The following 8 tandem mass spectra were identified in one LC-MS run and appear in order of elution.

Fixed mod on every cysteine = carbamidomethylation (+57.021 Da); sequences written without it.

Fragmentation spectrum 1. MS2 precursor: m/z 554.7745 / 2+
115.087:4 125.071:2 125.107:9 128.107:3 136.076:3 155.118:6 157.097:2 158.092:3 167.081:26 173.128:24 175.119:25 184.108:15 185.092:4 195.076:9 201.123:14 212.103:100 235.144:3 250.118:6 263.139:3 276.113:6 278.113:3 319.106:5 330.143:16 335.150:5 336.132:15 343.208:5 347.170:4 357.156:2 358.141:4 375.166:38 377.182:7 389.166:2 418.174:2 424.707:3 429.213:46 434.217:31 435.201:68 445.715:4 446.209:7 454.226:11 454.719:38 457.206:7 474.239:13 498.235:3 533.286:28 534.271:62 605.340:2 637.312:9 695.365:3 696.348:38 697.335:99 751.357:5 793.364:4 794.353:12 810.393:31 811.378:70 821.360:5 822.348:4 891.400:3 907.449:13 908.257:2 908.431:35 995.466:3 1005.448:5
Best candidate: LSPN(deam)YVVCR
Confidence: firm, 99%
Lower-ranked matches: none
Share of listed intensity explained: 33% | Neutral mass: 1107.534 Da
Identified fragments: 175.119 is y1 +R, 335.150 is y2 +C, 434.217 is y3 +V, 533.286 is y4 +V, 696.348 is y5 +Y, 811.378 is y6 +N(deam), 908.431 is y7 +P, 454.719 is y7 2+, 995.466 is y8 +S, 498.235 is y8 2+, 201.123 is b2 +LS, 158.092 is y1-NH3, 794.353 is y6-NH3, 891.400 is y7-NH3, 446.209 is y7-NH3 2+, 173.128 is a2, 136.076 is immonium Y

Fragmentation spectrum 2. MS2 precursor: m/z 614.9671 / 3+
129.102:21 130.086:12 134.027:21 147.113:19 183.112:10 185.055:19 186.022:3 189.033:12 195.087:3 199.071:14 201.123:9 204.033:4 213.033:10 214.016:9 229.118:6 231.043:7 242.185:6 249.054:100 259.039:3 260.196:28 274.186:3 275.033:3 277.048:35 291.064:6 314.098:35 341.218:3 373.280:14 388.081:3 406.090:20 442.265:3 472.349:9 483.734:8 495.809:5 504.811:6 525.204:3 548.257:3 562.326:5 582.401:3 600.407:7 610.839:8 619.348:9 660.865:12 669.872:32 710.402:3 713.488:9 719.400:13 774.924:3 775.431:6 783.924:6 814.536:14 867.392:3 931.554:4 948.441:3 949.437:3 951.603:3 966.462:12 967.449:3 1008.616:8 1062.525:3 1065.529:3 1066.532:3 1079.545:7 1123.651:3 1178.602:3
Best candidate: DCEVTNDGHTIQVILK as its M+1 isotope
Confidence: good, 90%
Lower-ranked matches: none
Share of listed intensity explained: 40% | Neutral mass: 1841.879 Da (M+1 peak)
Identified fragments: 147.113 is y1 +K, 260.196 is y2 +L, 373.280 is y3 +I, 472.349 is y4 +V, 600.407 is y5 +Q, 713.488 is y6 +I, 814.536 is y7 +T, 951.603 is y8 +H, 1008.616 is y9 +G, 504.811 is y9 2+, 1123.651 is y10 +D, 562.326 is y10 2+, 619.348 is y11 2+ +N, 669.872 is y12 2+ +T, 719.400 is y13 2+ +V, 783.924 is y14 2+ +E, 129.102 is y1-H2O, 130.086 is y1-NH3, 242.185 is y2-H2O, 495.809 is y9-H2O 2+, 610.839 is y11-NH3 2+, 660.865 is y12-H2O 2+, 710.402 is y13-H2O 2+, 774.924 is y14-H2O 2+, 341.218 is int(IQV), 442.265 is int(TIQV), 775.431 is y14-H2O 2+ isotope

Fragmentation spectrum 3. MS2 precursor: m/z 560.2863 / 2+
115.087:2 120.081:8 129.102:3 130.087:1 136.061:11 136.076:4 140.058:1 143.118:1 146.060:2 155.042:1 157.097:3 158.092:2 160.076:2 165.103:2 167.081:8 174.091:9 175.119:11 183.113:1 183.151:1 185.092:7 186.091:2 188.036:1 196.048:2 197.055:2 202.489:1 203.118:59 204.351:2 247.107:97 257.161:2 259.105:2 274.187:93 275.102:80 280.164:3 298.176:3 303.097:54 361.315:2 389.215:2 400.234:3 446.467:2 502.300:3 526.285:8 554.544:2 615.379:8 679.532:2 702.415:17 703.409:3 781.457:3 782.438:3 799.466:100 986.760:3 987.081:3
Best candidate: (ac)-YDPSLLDVR
Confidence: firm, 99%
Lower-ranked matches: none
Share of listed intensity explained: 52% | Neutral mass: 1118.558 Da
Identified fragments: 175.119 is y1 +R, 274.187 is y2 +V, 389.215 is y3 +D, 502.300 is y4 +L, 615.379 is y5 +L, 702.415 is y6 +S, 799.466 is y7 +P, 400.234 is y7 2+, 158.092 is y1-NH3, 257.161 is y2-NH3, 781.457 is y7-H2O, 782.438 is y7-NH3, 303.097 is b2-H2O, 157.097 is int(PS-CO), 167.081 is int(PS-H2O), 185.092 is int(PS), 280.164 is int(PSL-H2O), 298.176 is int(PSL), 526.285 is int(PSLLD), 136.076 is immonium Y

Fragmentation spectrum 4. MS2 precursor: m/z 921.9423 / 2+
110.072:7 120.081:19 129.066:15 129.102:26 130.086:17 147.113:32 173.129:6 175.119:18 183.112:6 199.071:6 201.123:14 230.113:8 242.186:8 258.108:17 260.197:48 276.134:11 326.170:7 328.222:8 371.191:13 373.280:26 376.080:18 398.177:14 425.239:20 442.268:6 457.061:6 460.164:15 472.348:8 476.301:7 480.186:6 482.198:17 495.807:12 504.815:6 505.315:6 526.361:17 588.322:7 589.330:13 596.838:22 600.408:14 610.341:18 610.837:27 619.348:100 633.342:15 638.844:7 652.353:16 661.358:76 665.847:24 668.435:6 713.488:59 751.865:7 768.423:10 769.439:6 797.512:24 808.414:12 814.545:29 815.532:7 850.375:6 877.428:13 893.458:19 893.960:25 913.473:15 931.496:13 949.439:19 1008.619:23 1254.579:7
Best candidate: DCEVTN(deam)DGHTIQVILK
Confidence: good, 85%
Lower-ranked matches: DCEVTNDGHTIQVILK as its M+1 isotope - speculative, 5%
The extra dalton could be deamidation or an isotope peak.
Share of listed intensity explained: 42% | Neutral mass: 1841.870 Da
Identified fragments (first sequence): 147.113 is y1 +K, 260.197 is y2 +L, 373.280 is y3 +I, 472.348 is y4 +V, 600.408 is y5 +Q, 713.488 is y6 +I, 814.545 is y7 +T, 476.301 is y8 2+ +H, 1008.619 is y9 +G, 504.815 is y9 2+, 129.102 is y1-H2O, 130.086 is y1-NH3, 242.186 is y2-H2O, 797.512 is y7-NH3, 495.807 is y9-H2O 2+, 610.837 is y11-H2O 2+, 661.358 is y12-H2O 2+, 442.268 is int(TIQV), 110.072 is immonium H, 505.315 is y9 2+ isotope

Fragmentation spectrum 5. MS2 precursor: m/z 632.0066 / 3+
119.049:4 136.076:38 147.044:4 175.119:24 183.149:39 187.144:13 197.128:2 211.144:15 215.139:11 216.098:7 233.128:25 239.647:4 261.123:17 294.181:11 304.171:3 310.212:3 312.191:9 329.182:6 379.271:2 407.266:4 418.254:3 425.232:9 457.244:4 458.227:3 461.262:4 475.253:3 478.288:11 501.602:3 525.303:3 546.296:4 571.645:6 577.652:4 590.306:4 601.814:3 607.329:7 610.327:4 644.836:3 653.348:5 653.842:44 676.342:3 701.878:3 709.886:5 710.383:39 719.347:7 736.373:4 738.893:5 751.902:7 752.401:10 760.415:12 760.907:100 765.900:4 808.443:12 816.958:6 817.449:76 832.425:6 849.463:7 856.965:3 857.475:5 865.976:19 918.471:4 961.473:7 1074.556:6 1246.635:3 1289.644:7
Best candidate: YPLTISQLQ(deam)IEEFRR
Confidence: firm, 99%
Lower-ranked matches: none
Share of listed intensity explained: 89% | Neutral mass: 1892.998 Da
Identified fragments: 175.119 is y1 +R, 478.288 is y3 +FR, 239.647 is y3 2+, 607.329 is y4 +E, 304.171 is y4 2+, 736.373 is y5 +E, 849.463 is y6 +I, 425.232 is y6 2+, 546.296 is y8 2+ +LQ(deam), 610.327 is y9 2+ +Q, 653.842 is y10 2+ +S, 710.383 is y11 2+ +I, 760.907 is y12 2+ +T, 817.449 is y13 2+ +L, 865.976 is y14 2+ +P, 577.652 is y14 3+, 261.123 is b2 +YP, 475.253 is b4 +LT, 461.262 is y3-NH3, 590.306 is y4-NH3, 719.347 is y5-NH3, 832.425 is y6-NH3, 961.473 is y7-NH3, 1074.556 is y8-NH3, 601.814 is y9-NH3 2+, 1289.644 is y10-NH3, 644.836 is y10-H2O 2+, 751.902 is y12-H2O 2+, 752.401 is y12-NH3 2+, 808.443 is y13-H2O 2+, 856.965 is y14-H2O 2+, 457.244 is b4-H2O, 233.128 is a2, 183.149 is int(PL-CO), 187.144 is int(LT-CO), 197.128 is int(LT-H2O), 211.144 is int(PL), 215.139 is int(LT), 216.098 is int(SQ), 294.181 is int(PLT-H2O), 312.191 is int(PLT), 329.182 is int(ISQ), 458.227 is int(SQLQ(deam)), 136.076 is immonium Y, 857.475 is y14-H2O 2+ isotope

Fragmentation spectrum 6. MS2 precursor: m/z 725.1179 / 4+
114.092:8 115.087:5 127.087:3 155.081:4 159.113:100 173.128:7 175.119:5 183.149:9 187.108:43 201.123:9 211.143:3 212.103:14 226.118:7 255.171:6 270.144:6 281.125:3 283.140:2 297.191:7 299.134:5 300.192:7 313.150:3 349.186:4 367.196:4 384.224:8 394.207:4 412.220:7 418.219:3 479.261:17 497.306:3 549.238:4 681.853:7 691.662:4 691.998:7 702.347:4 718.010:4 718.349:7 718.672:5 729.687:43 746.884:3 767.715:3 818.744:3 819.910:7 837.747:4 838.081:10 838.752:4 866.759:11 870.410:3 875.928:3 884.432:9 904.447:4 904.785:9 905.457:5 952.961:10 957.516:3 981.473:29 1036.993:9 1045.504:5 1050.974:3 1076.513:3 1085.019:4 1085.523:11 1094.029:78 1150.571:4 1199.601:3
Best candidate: SVLSGGPLPQGHEFELYEVRFHWGR
Confidence: firm, 99%
Lower-ranked matches: none
Share of listed intensity explained: 81% | Neutral mass: 2896.442 Da
Identified fragments: 175.119 is y1 +R, 418.219 is y3 +WG, 702.347 is y5 +FH, 957.516 is y7 +VR, 479.261 is y7 2+, 681.853 is y10 2+ +LYE, 819.910 is y12 2+ +FE, 884.432 is y13 2+ +E, 952.961 is y14 2+ +H, 981.473 is y15 2+ +G, 1045.504 is y16 2+ +Q, 1094.029 is y17 2+ +P, 729.687 is y17 3+, 1150.571 is y18 2+ +L, 818.744 is y20 3+ +GP, 837.747 is y21 3+ +G, 866.759 is y22 3+ +S, 904.447 is y23 3+ +L, 187.108 is b2 +SV, 300.192 is b3 +L, 875.928 is y13-NH3 2+, 1036.993 is y16-NH3 2+, 1085.019 is y17-H2O 2+, 1085.523 is y17-NH3 2+, 159.113 is a2, 127.087 is int(GP-CO), 155.081 is int(GP), 173.128 is int(LS-CO), 183.149 is int(PL-CO), 201.123 is int(LS), 211.143 is int(PL), 212.103 is int(GGP), 226.118 is int(PQ), 283.140 is int(PQG), 299.134 is int(SGGP), 549.238 is int(PQGHE), 838.081 is y21 3+ isotope, 904.785 is y23 3+ isotope

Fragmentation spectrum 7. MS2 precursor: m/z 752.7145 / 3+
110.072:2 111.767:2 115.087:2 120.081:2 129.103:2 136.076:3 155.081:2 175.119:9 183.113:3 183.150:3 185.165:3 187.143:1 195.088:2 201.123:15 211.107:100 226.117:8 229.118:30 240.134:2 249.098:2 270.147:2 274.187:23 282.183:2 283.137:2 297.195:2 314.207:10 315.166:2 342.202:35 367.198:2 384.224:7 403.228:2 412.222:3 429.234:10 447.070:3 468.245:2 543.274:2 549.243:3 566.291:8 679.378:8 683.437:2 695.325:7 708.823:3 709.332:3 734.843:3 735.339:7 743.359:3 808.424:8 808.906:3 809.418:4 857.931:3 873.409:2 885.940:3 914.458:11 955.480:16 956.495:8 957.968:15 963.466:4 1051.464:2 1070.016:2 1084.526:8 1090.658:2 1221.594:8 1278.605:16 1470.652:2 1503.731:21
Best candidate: (ac)-SVLSGGPLPQGHEFELYEVR
Confidence: firm, 99%
Lower-ranked matches: none
Share of listed intensity explained: 81% | Neutral mass: 2255.122 Da
Identified fragments: 175.119 is y1 +R, 274.187 is y2 +V, 403.228 is y3 +E, 566.291 is y4 +Y, 679.378 is y5 +L, 808.424 is y6 +E, 955.480 is y7 +F, 1084.526 is y8 +E, 1221.594 is y9 +H, 1278.605 is y10 +G, 1503.731 is y12 +PQ, 808.906 is y13 2+ +L, 885.940 is y15 2+ +GP, 914.458 is y16 2+ +G, 957.968 is y17 2+ +S, 229.118 is b2 +(ac)-SV, 342.202 is b3 +L, 429.234 is b4 +S, 543.274 is b6 +GG, 695.325 is y11-NH3 2+, 743.359 is y12-H2O 2+, 211.107 is b2-H2O, 468.245 is b5-H2O, 201.123 is a2, 314.207 is a3, 155.081 is int(GP), 195.088 is int(GH), 226.117 is int(PQ), 315.166 is int(LSGG), 549.243 is int(PQGHE), 110.072 is immonium H, 120.081 is immonium F, 136.076 is immonium Y

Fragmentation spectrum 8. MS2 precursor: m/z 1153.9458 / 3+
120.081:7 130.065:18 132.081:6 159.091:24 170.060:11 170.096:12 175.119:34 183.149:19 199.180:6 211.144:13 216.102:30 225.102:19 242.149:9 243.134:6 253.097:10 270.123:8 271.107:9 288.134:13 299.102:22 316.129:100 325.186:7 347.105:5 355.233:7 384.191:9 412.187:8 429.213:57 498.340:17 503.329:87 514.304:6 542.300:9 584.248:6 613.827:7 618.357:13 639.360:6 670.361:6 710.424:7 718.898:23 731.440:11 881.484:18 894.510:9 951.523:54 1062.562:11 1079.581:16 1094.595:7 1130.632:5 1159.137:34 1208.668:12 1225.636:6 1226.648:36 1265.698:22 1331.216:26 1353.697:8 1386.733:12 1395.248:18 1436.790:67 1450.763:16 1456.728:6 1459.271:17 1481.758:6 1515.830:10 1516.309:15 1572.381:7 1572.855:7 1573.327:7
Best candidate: WELLQQMNVGTRPINLEPIFQGYIDSLKR as its M+1 isotope
Confidence: good, 90%
Lower-ranked matches: none
Share of listed intensity explained: 75% | Neutral mass: 3458.816 Da (M+1 peak)
Identified fragments: 175.119 is y1 +R, 503.329 is y4 +SLK, 618.357 is y5 +D, 731.440 is y6 +I, 894.510 is y7 +Y, 951.523 is y8 +G, 1079.581 is y9 +Q, 1226.648 is y10 +F, 613.827 is y10 2+, 1436.790 is y12 +PI, 718.898 is y12 2+, 1130.632 is y19 2+, 1159.137 is y20 2+ +G, 1208.668 is y21 2+ +V, 1265.698 is y22 2+ +N, 1331.216 is y23 2+ +M, 1395.248 is y24 2+ +Q, 1459.271 is y25 2+ +Q, 1515.830 is y26 2+ +L, 1572.381 is y27 2+ +L, 316.129 is b2 +WE, 429.213 is b3 +L, 542.300 is b4 +L, 670.361 is b5 +Q, 1456.728 is b12, 1062.562 is y9-NH3, 1386.733 is y24-NH3 2+, 1450.763 is y25-NH3 2+, 288.134 is a2, 514.304 is a4, 183.149 is int(PI-CO), 211.144 is int(PI), 242.149 is int(LQ), 243.134 is int(EL), 325.186 is int(PIN), 355.233 is int(LLQ), 120.081 is immonium F, 159.091 is immonium W

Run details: This sample is of Homo sapiens origin. Proteolytic enzyme: trypsin. Peptide fragmentation: HCD.